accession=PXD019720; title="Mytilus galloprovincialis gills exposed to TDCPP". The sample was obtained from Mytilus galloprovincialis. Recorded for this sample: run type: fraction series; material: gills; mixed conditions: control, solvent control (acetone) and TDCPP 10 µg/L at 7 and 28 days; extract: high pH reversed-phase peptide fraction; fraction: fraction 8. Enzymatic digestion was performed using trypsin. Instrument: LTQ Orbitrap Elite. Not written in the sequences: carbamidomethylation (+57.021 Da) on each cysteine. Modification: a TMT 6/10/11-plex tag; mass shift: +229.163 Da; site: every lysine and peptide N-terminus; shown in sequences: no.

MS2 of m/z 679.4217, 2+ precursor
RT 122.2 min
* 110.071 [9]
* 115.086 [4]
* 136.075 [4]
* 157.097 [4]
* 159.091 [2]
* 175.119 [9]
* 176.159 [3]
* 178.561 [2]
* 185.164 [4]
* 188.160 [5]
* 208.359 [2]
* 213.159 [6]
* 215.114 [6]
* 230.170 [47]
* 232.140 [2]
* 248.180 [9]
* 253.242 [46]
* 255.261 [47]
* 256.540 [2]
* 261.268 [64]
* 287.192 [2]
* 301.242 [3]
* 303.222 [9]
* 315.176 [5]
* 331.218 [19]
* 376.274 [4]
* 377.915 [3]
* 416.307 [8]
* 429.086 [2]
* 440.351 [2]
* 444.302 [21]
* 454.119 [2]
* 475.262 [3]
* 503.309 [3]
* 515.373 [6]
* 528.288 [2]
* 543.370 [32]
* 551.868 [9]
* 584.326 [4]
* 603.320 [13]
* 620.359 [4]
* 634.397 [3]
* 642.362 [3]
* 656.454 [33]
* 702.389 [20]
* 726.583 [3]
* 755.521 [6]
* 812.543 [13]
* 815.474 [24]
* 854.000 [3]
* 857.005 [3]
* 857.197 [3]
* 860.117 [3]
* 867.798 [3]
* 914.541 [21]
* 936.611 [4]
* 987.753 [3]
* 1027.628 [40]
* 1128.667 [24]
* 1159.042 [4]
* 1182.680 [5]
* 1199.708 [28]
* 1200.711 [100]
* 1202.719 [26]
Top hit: TLVLVGASGVGR (very high)
PTMs: only the fixed ones; Calculated mass: 1356.8292 Da; Bond coverage: 10 of 11; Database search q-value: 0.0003; Precursor neutral mass: 1356.829 Da
Assignments:
y1: 175.12
y2-NH3: 215.11
tag ion: 230.17
y2: 232.14
a1: 303.22
b1: 331.22
a2: 416.31
b2: 444.30
y5: 475.26
a3: 515.37
y6-H2O: 528.29
b3: 543.37
y7: 603.32
b4: 656.45
y8: 702.39
b5: 755.52
b6: 812.54
y9: 815.47
y10: 914.54
b9: 1027.63